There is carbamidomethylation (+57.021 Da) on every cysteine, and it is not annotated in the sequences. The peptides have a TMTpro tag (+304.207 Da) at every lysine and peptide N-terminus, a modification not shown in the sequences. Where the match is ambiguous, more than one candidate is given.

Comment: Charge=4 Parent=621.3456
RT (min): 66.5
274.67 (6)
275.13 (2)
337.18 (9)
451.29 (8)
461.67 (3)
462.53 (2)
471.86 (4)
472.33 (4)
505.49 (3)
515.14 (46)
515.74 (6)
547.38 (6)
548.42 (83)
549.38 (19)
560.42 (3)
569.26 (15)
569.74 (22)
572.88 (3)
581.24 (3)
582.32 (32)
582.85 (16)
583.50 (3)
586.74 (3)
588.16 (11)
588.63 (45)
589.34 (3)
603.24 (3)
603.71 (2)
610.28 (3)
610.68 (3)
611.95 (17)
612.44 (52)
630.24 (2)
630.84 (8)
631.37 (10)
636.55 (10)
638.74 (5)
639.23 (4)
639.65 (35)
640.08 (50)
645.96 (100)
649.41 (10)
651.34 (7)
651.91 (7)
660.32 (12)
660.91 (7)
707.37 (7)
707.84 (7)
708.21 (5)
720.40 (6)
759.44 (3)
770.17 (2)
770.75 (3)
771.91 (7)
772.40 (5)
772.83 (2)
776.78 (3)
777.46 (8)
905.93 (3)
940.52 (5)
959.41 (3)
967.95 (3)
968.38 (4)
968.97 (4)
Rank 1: RPDVIYDLHEYGATPK
P(correct): 0.99
Mods: only the fixed ones
Formula: C101[13C]14H178N24[15N]4O32
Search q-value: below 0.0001
Observed mass: 2481.353 Da
Residues the ladder does not order: R1-D3, I5-D7, L8-E10
Labelled peaks:
274.67 (6) <?>
275.13 (2) <?>
337.18 (9) <b_3++>
451.29 (8) <y_1>
461.67 (3) <?>
462.53 (2) <?>
471.86 (4) <?>
472.33 (4) <?>
505.49 (3) <?>
515.14 (46) <b_10+++>
515.74 (6) <?>
547.38 (6) <?>
548.42 (83) <y_2>
549.38 (19) <y_2 iso1>
560.42 (3) <?>
569.26 (15) <b_11+++>
569.74 (22) <?>
572.88 (3) <?>
581.24 (3) <?>
582.32 (32) <b_7++>
582.85 (16) <?>
583.50 (3) <?>
586.74 (3) <?>
588.16 (11) <?>
588.63 (45) <b_12+++>
589.34 (3) <?>
603.24 (3) <?>
603.71 (2) <?>
610.28 (3) <?>
610.68 (3) <?>
611.95 (17) <?>
612.44 (52) <b_13+++>
630.24 (2) <?>
630.84 (8) <?>
631.37 (10) <y_3-H2O>
636.55 (10) <y_14-H2O+++>
638.74 (5) <?>
639.23 (4) <?>
639.65 (35) <?>
640.08 (50) <?>
645.96 (100) <b_14+++>
649.41 (10) <y_3>
651.34 (7) <?>
651.91 (7) <?>
660.32 (12) <y_9++>
660.91 (7) <?>
707.37 (7) <?>
707.84 (7) <?>
708.21 (5) <?>
720.40 (6) <y_4>
759.44 (3) <y_5-H2O>
770.17 (2) <?>
770.75 (3) <?>
771.91 (7) <b_10++>
772.40 (5) <b_4>
772.83 (2) <?>
776.78 (3) <?>
777.46 (8) <y_5>
905.93 (3) <?>
940.52 (5) <y_6>
959.41 (3) <?>
967.95 (3) <?>
968.38 (4) <?>
968.97 (4) <?>

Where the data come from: Origin (species): Streptomyces formicae. Conditions of this sample: material: whole-cell biomass; medium: SFM agar; time: 5 days growth. Digestion protease: trypsin. The peptide ions were fragmented by CID; the mass spectrometer was Orbitrap Eclipse. Fragment masses are of low resolution, good to about 0.5 m/z.